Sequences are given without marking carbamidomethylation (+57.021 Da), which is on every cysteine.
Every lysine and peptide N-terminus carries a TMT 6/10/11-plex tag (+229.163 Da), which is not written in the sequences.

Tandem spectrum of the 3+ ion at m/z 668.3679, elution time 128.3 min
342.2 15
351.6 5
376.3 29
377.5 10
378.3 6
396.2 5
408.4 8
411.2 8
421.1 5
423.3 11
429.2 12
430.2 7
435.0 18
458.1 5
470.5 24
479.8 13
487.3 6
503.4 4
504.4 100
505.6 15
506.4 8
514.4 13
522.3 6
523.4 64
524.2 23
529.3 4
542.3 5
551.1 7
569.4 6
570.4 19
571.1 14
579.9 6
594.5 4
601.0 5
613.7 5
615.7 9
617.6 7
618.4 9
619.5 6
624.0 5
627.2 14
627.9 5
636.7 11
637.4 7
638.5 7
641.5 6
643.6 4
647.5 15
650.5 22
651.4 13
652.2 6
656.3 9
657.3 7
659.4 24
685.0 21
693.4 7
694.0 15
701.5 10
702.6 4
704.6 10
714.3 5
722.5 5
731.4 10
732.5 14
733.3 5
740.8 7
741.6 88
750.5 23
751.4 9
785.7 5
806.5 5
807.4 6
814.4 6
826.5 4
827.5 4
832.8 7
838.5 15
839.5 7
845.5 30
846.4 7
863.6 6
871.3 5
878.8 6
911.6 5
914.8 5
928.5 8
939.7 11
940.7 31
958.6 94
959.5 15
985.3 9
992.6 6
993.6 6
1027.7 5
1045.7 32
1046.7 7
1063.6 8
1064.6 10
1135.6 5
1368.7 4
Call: ENVCLLPDESIQK (99%)
Error: +0.4 ppm | Matched intensity: 51% | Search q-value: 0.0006 | Protein match: S phase cyclin A-associated protein in the endoplasmic reticulum (SCAPER, Q9BY12) | Taxon: Homo sapiens | Measured neutral mass: 2002.082 Da
What each peak is: 376.3: y(1) | 504.4: y(2) | 617.6: y(3) | 704.6: y(4) | 1045.7: y(7) | 523.4: y(7)^2+ | 579.9: y(8)^2+ | 636.7: y(9)^2+ | 732.5: b(4) | 845.5: b(5) | 958.6: b(6) | 479.8: b(6)^2+ | 650.5: b(9)^2+ | 694.0: b(10)^2+ | 750.5: b(11)^2+ | 487.3: y(2)-NH3 | 514.4: y(7)-H2O^2+ | 714.3: b(4)-H2O | 827.5: b(5)-H2O | 1368.7: b(10)-H2O | 685.0: b(10)-H2O^2+ | 741.6: b(11)-H2O^2+ | 377.5: y(1) M+1 | 733.3: b(4) M+1 | 846.4: b(5) M+1 | 959.5: b(6) M+1 | 1046.7: y(7) M+1

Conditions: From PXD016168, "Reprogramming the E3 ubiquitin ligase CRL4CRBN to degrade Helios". This sample is of Homo sapiens origin. Protein digestion was performed with trypsin. Precursors were fragmented using CID; instrument: Orbitrap Fusion Lumos. MS2 resolution: low (0.5 m/z tolerance).